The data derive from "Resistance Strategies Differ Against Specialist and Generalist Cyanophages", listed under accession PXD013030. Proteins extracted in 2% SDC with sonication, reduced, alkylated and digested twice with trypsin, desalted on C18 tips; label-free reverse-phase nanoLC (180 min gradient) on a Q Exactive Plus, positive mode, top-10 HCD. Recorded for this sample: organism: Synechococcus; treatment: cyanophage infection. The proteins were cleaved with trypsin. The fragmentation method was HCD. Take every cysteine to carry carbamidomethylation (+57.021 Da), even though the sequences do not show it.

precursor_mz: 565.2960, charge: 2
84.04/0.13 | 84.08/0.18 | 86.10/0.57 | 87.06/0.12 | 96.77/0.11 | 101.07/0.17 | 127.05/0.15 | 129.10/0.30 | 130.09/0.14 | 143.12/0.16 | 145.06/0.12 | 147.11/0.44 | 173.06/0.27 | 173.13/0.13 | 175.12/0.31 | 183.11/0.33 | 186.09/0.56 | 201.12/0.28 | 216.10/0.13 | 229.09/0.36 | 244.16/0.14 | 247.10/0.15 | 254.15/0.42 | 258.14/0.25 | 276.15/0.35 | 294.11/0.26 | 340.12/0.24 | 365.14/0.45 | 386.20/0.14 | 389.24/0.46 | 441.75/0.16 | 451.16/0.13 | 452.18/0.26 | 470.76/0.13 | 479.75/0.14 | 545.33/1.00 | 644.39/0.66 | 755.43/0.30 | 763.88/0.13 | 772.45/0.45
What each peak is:
mz,ion
147.11,y1
276.15,y2
389.24,y3
545.33,y5
644.39,y6
772.45,y7
173.06,b2
129.10,y1-H2O
130.09,y1-NH3
258.14,y2-H2O
755.43,y7-NH3
441.75,y8-H2O++
470.76,y9-NH3++
340.12,b4-H2O
145.06,a2
186.09,int GQ
84.04,E-H2O immonium
84.08,K-NH3 immonium
86.10,L/I immonium
101.07,Q immonium
Plausible peptides:
1. GDGQQVGVIEK, 99%
Error: -0.0 ppm
Intensity explained: 62%
Bonds covered: 7 of 10
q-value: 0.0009
Measured neutral mass: 1128.577 Da